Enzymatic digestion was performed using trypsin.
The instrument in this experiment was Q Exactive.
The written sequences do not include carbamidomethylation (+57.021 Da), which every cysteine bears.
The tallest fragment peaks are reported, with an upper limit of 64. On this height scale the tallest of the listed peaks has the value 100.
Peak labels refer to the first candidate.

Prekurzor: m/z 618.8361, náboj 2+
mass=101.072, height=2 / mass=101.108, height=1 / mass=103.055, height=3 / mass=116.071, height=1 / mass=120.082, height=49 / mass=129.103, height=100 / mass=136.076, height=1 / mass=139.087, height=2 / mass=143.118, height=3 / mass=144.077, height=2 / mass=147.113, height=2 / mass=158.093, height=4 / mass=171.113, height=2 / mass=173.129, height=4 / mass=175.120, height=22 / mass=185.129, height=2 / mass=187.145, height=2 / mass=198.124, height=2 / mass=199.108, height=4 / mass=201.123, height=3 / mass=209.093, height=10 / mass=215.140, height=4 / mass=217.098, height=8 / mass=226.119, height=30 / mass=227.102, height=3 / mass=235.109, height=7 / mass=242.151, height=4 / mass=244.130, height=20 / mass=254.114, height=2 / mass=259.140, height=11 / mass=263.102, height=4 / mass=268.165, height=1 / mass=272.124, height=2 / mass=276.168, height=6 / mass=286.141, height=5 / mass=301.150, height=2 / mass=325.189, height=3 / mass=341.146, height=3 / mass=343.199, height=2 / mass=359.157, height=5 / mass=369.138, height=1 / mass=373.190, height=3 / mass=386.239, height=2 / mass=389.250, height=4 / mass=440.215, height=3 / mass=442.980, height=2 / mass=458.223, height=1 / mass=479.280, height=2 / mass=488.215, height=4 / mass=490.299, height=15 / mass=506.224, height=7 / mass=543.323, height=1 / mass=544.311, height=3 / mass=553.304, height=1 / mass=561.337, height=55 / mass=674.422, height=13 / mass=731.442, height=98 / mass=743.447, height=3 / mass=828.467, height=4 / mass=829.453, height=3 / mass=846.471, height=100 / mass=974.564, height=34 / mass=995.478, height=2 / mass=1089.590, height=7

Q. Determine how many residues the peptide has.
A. 11 residues.

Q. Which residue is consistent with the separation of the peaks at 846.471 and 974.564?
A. The separation is 128.093, consistent with lysine (K) at residue mass 128.095.

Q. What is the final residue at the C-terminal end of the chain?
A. R, that is, arginine.

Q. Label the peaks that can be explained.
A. {"846.471": "y8", "731.442": "y7", "561.337": "y5", "120.082": "imm(F)", "974.564": "y9", "175.120": "y1", "244.130": "int(DK)", "490.299": "y4", "674.422": "y6", "259.140": "y2-NH3", "506.224": "b4", "1089.590": "y10", "235.109": "a2", "276.168": "y2", "359.157": "int(DKD)", "286.141": "int(DGI)", "263.102": "b2", "215.140": "int(TI)", "488.215": "b4-H2O", "389.250": "y3", "242.151": "int(GIA)", "158.093": "y1-NH3", "828.467": "y8-H2O", "143.118": "int(GI-CO)", "544.311": "y5-NH3", "373.190": "b3-H2O", "829.453": "y8-NH3", "187.145": "int(TI-CO)", "185.129": "int(IA)", "171.113": "int(GI)", "343.199": "int(GIAT)", "301.150": "int(KDG)", "543.323": "y5-H2O", "101.108": "imm(K)"}

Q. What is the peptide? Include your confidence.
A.
  FDKDGIATITR (confidence 0.99)

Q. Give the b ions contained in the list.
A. b2 and b4.